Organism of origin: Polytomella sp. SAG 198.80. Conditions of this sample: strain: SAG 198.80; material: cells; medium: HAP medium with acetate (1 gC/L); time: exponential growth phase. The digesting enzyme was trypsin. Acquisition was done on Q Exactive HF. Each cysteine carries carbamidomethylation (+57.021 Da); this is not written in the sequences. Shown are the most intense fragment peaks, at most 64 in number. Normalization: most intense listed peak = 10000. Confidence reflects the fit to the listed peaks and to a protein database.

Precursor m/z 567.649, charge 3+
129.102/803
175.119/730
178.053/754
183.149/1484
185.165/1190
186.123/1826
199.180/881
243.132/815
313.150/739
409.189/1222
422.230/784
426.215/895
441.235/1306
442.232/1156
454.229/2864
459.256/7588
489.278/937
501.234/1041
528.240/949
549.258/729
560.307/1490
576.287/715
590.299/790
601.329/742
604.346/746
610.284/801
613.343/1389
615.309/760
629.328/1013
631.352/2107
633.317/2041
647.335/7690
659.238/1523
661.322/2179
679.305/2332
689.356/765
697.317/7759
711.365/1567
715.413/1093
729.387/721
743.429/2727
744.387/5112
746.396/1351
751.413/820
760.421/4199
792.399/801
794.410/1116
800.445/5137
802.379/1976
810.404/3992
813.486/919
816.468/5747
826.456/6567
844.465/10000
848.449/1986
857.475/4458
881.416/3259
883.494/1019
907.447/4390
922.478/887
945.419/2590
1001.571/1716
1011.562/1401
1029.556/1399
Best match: NVIRPYTPISTPNTK
Confidence: high, 90%
PTMs: none
Calculated monoisotopic mass: 1699.9257 Da
Share of listed intensity explained: 37%
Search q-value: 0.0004
Protein match: NADH-cytochrome b5 reductase (PPAR00522_LOCUS2090, A0A7S0ULK4)
Location: 92-106
Observed mass: 1699.925 Da
Ion assignments:
mz,ion
459.26,y4
560.31,y5 +T
647.34,y6 +S
760.42,y7 +I
857.48,y8 +P
743.43,b6
844.47,b7 +T
129.10,y1-H2O
442.23,y4-NH3
629.33,y6-H2O
826.46,b7-H2O
613.34,b11-NH3(2+)
186.12,a2
313.15,internal TPN